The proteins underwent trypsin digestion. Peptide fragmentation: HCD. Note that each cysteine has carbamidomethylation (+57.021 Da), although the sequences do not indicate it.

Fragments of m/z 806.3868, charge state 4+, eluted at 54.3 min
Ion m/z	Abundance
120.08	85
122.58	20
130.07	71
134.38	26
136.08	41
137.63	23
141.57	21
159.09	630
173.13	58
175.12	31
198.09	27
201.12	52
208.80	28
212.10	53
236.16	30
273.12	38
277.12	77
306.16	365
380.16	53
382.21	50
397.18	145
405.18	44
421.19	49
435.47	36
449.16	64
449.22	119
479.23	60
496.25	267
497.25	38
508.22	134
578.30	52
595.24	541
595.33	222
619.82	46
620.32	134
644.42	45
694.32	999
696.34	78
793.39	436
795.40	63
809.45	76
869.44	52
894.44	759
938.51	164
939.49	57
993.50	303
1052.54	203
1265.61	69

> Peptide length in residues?
Length: 28 residues.

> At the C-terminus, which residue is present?
R = arginine.

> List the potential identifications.
NPNAVVTLENWQFEEWGSQVTVVSSDMR (confident)

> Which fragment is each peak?
immonium F 120.08, immonium W 159.09, VT-CO internal 173.13, y1 175.12, VT internal 201.12, b2 212.10, FE internal 277.12, y2 306.16, b4-NH3 380.16, PNAV internal 382.21, b4 397.18, y3 421.19, b5-NH3 479.23, b5 496.25, y9 2+ 497.25, y4 508.22, b6-NH3 578.30, y5 595.24, b6 595.33, y6 694.32, y7 793.39, b8 809.45, y8 894.44, b9 938.51, y9 993.50, b10 1052.54, y12 1265.61